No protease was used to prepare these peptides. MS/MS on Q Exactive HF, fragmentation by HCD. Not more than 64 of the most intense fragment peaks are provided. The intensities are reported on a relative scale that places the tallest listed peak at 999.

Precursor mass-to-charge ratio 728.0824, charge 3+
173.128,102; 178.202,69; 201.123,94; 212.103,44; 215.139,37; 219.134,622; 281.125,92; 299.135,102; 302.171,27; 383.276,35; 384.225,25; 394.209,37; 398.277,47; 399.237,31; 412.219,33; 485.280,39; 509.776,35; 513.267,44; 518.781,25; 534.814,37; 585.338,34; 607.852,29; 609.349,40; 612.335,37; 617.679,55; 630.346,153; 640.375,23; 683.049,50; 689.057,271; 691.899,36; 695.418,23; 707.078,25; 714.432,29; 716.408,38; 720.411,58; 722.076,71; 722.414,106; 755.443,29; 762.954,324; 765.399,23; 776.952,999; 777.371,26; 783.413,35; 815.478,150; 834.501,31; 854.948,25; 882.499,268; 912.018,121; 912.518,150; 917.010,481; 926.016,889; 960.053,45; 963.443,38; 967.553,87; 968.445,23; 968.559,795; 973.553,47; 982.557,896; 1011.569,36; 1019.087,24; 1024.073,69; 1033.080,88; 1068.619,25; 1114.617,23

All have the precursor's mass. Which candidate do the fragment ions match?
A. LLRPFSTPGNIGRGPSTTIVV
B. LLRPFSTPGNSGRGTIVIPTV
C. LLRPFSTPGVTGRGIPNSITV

Result: C, LLRPFSTPGVTGRGIPNSITV. b and y ions with a match: 7 for A, 8 for B and 17 for C.

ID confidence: 99%
Annotation: 201.123: y2-H2O; 212.103: int. PN; 215.139: int. IT; 219.134: y2; 281.125: int. PNS-H2O; 299.135: int. PNS; 302.171: int. SIT; 383.276: b3; 399.237: b7-H2O++; 412.219: int. IPNS; 485.280: b9++; 513.267: int. PNSIT; 534.814: b10++; 585.338: b11++; 612.335: y6-H2O; 630.346: y6; 691.899: b13++; 714.432: b6; 720.411: b14++; 722.076: precursor-H2O+++; 722.414: precursor-NH3+++; 776.952: b15++; 815.478: b7; 882.499: b17++; 917.010: b18-H2O++; 926.016: b18++; 973.553: b19-H2O++; 982.557: b19++; 1024.073: b20-H2O++; 1033.080: b20++; 1068.619: b10; 1114.617: y11